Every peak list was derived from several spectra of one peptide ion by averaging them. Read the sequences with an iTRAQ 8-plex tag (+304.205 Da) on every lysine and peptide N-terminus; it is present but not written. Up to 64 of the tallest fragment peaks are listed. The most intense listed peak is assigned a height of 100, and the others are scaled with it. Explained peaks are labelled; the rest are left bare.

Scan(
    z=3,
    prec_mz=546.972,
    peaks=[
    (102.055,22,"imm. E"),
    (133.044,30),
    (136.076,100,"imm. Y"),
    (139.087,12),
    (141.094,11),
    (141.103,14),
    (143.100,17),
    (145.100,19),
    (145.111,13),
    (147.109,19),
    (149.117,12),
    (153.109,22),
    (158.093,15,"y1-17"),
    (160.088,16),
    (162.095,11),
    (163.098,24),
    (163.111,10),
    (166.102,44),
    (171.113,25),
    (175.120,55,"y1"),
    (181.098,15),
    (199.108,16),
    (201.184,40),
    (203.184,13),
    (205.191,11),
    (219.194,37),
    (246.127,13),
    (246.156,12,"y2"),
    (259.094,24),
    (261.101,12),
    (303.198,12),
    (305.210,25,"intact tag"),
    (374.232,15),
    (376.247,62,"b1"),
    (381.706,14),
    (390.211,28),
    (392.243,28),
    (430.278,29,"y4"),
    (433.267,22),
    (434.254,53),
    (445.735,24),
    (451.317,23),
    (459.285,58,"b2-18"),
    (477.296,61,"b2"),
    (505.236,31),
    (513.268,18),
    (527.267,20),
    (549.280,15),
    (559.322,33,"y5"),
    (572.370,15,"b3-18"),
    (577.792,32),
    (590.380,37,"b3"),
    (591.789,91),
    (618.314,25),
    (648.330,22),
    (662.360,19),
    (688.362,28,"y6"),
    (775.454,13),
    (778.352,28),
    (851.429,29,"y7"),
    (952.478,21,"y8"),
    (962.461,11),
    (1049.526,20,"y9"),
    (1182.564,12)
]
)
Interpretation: ATLPTYEEAIAR
Confidence in the match: 99%
Mods: only the fixed ones | Elemental formula: C66[13C]7H119N18[15N]O23 | Matched intensity: 37% | Cleavages seen: 10 of 11 | From protein: Large ribosomal subunit protein uL10 (rplJ, P0A7J3) | Species: Escherichia coli | Order not shown by the fragments: A9-I10

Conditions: Species: Escherichia coli. Spectra were acquired by HCD fragmentation.